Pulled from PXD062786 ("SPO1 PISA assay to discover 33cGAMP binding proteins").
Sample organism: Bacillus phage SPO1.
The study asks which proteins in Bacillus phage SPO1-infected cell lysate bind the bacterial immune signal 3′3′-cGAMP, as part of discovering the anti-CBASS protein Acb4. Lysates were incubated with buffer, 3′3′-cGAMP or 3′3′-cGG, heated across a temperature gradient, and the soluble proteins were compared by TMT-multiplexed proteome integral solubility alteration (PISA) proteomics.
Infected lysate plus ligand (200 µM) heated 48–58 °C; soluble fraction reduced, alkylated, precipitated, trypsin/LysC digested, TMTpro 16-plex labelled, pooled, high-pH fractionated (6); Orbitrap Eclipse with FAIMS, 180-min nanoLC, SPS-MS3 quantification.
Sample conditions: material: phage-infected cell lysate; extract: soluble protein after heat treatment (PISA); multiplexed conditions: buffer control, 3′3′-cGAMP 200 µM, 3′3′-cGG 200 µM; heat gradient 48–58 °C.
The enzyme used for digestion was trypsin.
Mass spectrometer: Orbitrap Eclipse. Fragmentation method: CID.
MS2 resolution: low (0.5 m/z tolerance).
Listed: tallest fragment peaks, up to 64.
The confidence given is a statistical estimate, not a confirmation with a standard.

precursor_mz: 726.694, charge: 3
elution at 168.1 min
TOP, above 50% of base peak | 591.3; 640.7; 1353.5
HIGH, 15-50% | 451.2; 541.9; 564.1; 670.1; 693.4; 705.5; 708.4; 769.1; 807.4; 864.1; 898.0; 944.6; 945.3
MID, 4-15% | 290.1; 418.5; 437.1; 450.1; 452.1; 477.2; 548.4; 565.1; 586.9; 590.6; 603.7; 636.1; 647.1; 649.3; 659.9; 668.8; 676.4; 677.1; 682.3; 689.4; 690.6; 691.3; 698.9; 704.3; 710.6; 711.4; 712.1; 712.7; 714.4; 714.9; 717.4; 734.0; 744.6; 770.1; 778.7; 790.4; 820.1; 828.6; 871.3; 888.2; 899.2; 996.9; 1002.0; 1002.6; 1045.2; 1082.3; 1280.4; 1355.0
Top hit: (+304.21)-GFTTELEVVEGM(+15.99)QFDR
Probability correct: 90%
Other contenders: nothing close
Modifications: a TMTpro tag on the N-terminus and oxidation on M12
Formula: C89[13C]7H149N21[15N]2O32S
Calculated monoisotopic mass: 2177.0635 Da
Matched intensity: 43%
Cleavages seen: 12 of 15
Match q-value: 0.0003
Precursor neutral mass: 2177.060 Da
Peak labels: {"591.3": "b8^2", "640.7": "b9^2", "807.4": "b12^2", "705.5": "b10^2", "769.1": "y6", "541.9": "b7^2", "898.0": "y7", "945.3": "b14^2", "670.1": "y11^2", "899.2": "y7 13C", "711.4": "b4", "712.1": "y5", "1002.6": "b15^2", "477.2": "b6^2", "734.0": "b11^2", "770.1": "y6 13C", "290.1": "y2", "871.3": "b13^2", "1082.3": "b7", "437.1": "y3", "1280.4": "b9"}